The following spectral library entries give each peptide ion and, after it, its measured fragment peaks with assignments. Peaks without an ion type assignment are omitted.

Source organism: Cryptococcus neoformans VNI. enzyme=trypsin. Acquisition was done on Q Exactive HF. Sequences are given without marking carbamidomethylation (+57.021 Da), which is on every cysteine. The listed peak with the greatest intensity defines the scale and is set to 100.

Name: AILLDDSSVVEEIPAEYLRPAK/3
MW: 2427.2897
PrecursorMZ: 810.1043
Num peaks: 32
70.066 9 Imm-P
72.081 8 Imm-V
74.061 1 y1(2+)
86.097 85 Imm-L/I
102.055 2 Imm-E
129.102 3 y1-H2O
136.076 4 Imm-Y
141.102 2 int. PA-CO
147.113 4 y1
157.133 79 a2
169.097 6 int. PA
185.128 100 b2
199.180 27 int. IL-CO
201.123 2 y2-NH3
227.175 18 int. IL
229.118 4 int. LD
259.092 2 int. EE
298.212 61 b3
315.202 5 y3
342.202 7 int. LLD
358.160 1 int. VEE
383.300 4 a4
389.166 1 int. DSSV
411.296 6 b4
457.228 2 int. LLDD
471.304 2 y4
522.795 3 y9(2+)
526.323 1 b5
708.379 1 y12(2+)
747.450 2 y6
757.910 2 y13(2+)
894.471 1 y16(2+)
Match confidence: 0.99

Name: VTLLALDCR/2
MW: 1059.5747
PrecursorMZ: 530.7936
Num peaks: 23
72.081 31 Imm-V
74.061 3 Imm-T
86.097 100 Imm-L/I
173.128 15 a2
175.119 4 y1
183.113 8 b2-H2O
187.144 6 int. TL-CO
197.129 2 int. TL-H2O
199.180 8 int. LL-CO
201.123 16 b2
215.139 9 int. TL
227.175 7 int. LL
229.118 2 int. LD
296.196 20 b3-H2O
314.207 6 b3
328.223 3 int. TLL
335.149 14 y2
399.261 3 int. TLLA
450.176 5 y3
563.259 12 y4
634.297 24 y5
747.379 8 y6
860.467 4 y7
Match confidence: 0.99

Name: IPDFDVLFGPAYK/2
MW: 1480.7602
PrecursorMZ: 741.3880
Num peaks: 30
70.066 67 Imm-P
72.081 16 Imm-V
86.097 100 Imm-L/I
120.081 9 Imm-F
129.102 8 y1-H2O
130.086 8 y1-NH3
136.075 18 Imm-Y
147.113 23 y1
183.149 30 a2
185.092 6 int. PD-CO
211.144 26 b2
213.087 35 int. PD
263.103 3 int. DF
310.176 12 y2
326.170 17 b3
360.155 10 int. PDF
378.128 3 int. DFD
445.245 6 a4
473.239 7 b4
475.182 24 int. PDFD
478.264 16 y4
535.288 39 y5
570.263 3 b5-H2O
574.250 18 int. PDFDV
588.271 17 b5
682.354 29 y6
684.845 31 y12(2+)
687.336 13 b6
795.435 19 y7
800.421 4 b7
Match confidence: 0.99